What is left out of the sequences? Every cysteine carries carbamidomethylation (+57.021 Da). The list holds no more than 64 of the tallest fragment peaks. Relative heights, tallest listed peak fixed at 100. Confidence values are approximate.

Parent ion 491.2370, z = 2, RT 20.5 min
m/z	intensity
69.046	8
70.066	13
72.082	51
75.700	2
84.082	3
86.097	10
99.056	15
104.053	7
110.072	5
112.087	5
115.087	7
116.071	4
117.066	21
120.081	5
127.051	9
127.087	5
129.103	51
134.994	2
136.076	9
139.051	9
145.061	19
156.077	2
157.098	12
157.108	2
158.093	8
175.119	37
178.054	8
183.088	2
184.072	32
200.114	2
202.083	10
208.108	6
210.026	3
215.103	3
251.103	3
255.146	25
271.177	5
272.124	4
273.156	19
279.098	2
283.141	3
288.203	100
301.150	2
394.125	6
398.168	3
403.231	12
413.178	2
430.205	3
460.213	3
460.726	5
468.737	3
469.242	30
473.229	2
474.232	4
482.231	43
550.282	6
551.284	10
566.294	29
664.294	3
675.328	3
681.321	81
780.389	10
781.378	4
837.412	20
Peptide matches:
1. GSGVDYDLR, 0.99
Modified residues: none
Error: +3.2 ppm
Matched intensity: 75%
Cleavages seen: 7 of 8
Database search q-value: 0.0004
Protein's organism: Candidatus Nitrospira
Precursor neutral mass: 980.459 Da
Residues the ladder does not order: G1-S2
Ion assignments:
  72.08 immonium V
  86.10 immonium L/I
  112.09 immonium R-NH3
  117.07 a2
  127.05 b2-H2O
  129.10 int. GV-CO
  136.08 immonium Y
  145.06 b2
  157.10 int. GV
  157.11 y1-H2O
  158.09 y1-NH3
  175.12 y1
  184.07 b3-H2O
  202.08 b3
  215.10 int. VD
  251.10 int. DY-CO
  271.18 y2-NH3
  272.12 int. GVD
  273.16 a4
  279.10 int. DY
  283.14 b4-H2O
  288.20 y2
  301.15 b4
  394.13 int. DYD
  398.17 b5-H2O
  403.23 y3
  482.23 precursor-H2O²⁺
  566.29 y4
  664.29 y5-NH3
  681.32 y5
  780.39 y6
  837.41 y7

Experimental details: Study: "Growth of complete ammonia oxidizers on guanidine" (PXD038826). Material from Candidatus Nitrospira inopinata was analysed. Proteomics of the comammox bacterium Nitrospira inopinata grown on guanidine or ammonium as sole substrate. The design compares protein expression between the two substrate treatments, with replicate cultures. Protease: trypsin. Setup: Q Exactive HF, HCD.